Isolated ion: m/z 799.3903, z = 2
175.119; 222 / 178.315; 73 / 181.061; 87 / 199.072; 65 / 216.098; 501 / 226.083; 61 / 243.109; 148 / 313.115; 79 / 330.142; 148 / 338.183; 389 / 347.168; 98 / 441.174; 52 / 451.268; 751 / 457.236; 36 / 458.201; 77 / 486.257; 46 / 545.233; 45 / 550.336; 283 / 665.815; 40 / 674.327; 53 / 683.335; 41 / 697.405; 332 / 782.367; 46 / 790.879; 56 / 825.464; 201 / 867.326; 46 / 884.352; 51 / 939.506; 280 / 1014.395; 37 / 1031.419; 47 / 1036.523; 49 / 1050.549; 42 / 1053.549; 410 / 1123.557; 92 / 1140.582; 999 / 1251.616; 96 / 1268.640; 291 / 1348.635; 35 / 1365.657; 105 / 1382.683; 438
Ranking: {"SQNQSNNQFVLYR": "99%"}
Intensity explained: 90%
Bond coverage: 11 of 12
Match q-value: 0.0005
Source protein: Kininogen-1 (KNG1, P01042)
Protein positions: 46-58
Peak assignments: 175.12 y1; 338.18 y2; 451.27 y3; 550.34 y4; 697.41 y5; 825.46 y6; 939.51 y7; 1053.55 y8; 1140.58 y9; 1268.64 y10; 1382.68 y11; 216.10 b2; 330.14 b3; 458.20 b4; 545.23 b5; 1036.52 y8-NH3; 1123.56 y9-NH3; 1251.62 y10-NH3; 1365.66 y11-NH3; 683.34 y11-NH3(2+); 199.07 b2-NH3; 313.12 b3-NH3; 441.17 b4-NH3; 884.35 b8-NH3; 1031.42 b9-NH3; 790.88 p-NH3(2+); 243.11 internal QN

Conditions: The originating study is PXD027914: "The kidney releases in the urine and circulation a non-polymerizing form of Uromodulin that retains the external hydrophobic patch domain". Organism(s): Homo sapiens. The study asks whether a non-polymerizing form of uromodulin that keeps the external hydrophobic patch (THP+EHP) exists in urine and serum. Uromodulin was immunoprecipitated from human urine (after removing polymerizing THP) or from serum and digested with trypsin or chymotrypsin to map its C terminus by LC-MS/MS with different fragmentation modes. The sample: method: Orbitrap Fusion Lumos, trypsin digest, EThcD. For digestion, trypsin was used. Ions fragmented via HCD.